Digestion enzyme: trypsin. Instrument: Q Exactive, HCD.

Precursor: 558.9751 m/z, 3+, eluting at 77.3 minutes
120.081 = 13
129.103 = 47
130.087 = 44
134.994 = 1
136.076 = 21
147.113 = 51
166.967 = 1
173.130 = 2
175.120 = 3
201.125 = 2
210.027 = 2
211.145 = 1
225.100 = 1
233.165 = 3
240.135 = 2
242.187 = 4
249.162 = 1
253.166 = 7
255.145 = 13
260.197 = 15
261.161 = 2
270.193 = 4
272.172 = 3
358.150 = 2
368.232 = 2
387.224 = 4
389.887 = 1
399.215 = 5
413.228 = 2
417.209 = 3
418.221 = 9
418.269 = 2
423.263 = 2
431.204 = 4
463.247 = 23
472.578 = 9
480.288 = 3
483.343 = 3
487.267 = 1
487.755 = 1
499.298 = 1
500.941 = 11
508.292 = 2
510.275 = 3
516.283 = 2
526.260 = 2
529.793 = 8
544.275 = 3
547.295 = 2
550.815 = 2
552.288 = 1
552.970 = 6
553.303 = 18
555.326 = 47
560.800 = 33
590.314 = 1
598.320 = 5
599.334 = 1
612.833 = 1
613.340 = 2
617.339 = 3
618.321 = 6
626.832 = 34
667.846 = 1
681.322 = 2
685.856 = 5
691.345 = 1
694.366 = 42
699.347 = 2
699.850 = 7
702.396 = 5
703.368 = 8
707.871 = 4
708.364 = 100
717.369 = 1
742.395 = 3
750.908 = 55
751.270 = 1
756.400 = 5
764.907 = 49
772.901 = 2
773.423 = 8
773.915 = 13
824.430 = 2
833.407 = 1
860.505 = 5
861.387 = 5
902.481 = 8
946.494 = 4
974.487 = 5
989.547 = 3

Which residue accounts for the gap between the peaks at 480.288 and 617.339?
Gap of 137.051 observed, consistent with residue mass 137.059 for histidine (H).

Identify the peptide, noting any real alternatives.
#1 LRAVDFAERHGYIK (confidence 99%)

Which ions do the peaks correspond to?
120.081 immonium F; 129.103 y1-H2O; 130.087 y1-NH3; 136.076 immonium Y; 147.113 y1; 242.187 y2-H2O; 253.166 b2-NH3; 260.197 y2; 270.193 b2; 358.150 internal HGY; 387.224 b7++; 423.263 y3; 480.288 y4; 487.267 y8++; 529.793 b9++; 552.288 y9-NH3++; 552.970 precursor-H2O+++; 553.303 precursor-NH3+++; 555.326 b5; 560.800 y9++; 598.320 b10++; 617.339 y5; 618.321 y10++; 626.832 b11++; 667.846 y11++; 694.366 y12-H2O++; 699.850 b12-NH3++; 702.396 b6; 703.368 y12++; 708.364 b12++; 756.400 b7-NH3; 764.907 b13++; 772.901 y13-NH3++; 902.481 b8

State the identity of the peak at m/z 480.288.
m/z 480.288 corresponds to y4, i.e. the last 4 residues (GYIK), charge 1+.

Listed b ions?
b2, b5, b6, b7, b8, b9, b10, b11, b12 and b13.